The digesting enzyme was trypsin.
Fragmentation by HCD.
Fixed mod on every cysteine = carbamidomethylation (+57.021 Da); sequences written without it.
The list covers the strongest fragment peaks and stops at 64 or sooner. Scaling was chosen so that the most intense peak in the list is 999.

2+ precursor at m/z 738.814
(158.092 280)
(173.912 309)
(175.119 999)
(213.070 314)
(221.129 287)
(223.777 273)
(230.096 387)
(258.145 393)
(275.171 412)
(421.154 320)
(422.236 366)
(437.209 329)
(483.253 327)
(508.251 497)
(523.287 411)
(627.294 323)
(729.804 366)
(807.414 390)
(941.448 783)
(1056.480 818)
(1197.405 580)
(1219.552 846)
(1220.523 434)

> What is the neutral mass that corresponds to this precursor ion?
From (m/z − 1.00728) × 2 we get 1475.613 Da.

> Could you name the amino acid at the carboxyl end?
Arginine, symbol R.

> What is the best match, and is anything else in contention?
CPYDNYNIFDR (confidence 99%)

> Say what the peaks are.
158.092 = y1-NH3; 175.119 = y1; 230.096 = a2; 421.154 = b3; 437.209 = y3; 729.804 = p-H2O^2; 941.448 = y7; 1056.480 = y8; 1219.552 = y9

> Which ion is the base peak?
The peak at m/z 175.119 belongs to y1, i.e. the last residue (R), charge 1+.